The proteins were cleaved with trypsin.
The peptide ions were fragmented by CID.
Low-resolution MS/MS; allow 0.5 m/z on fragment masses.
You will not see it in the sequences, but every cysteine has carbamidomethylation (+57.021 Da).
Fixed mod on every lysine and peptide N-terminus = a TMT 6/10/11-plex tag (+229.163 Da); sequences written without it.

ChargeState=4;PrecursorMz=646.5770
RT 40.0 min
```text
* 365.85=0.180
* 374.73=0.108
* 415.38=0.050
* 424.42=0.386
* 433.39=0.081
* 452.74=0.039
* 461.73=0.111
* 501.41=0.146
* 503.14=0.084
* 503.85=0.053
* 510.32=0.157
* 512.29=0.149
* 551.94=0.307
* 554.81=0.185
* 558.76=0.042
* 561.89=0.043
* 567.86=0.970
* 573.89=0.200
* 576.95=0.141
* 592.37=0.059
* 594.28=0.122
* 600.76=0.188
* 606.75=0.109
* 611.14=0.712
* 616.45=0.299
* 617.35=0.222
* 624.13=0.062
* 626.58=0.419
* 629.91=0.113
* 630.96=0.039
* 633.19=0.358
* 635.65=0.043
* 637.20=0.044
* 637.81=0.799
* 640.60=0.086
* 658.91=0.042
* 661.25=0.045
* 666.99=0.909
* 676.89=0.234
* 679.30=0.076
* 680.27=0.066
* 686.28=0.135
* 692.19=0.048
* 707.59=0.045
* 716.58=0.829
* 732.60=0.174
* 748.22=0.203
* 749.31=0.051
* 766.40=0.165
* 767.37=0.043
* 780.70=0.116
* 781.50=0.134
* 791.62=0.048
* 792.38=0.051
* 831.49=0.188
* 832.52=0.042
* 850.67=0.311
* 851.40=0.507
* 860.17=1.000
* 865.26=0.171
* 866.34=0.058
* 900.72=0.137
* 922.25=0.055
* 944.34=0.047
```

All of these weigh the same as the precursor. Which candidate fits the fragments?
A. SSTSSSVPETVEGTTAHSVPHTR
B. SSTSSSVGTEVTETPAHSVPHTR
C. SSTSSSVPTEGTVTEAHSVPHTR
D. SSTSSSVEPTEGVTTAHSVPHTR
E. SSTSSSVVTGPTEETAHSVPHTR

Final answer: B, SSTSSSVGTEVTETPAHSVPHTR. The matched b and y ions number 12 for A, 20 for B, 13 for C, 12 for D and 13 for E.

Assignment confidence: secure, 99%
Ions assigned: 501.41 y9++, 510.32 y4, 551.94 y10++, 554.81 y15+++, 573.89 y16+++, 616.45 y11++, 626.58 b11++, 666.99 y12++, 676.89 b12++, 716.58 y13++, 732.60 b13-H2O++, 766.40 b6, 767.37 b6 isotope, 831.49 y15++ or b15-H2O++, 860.17 y16++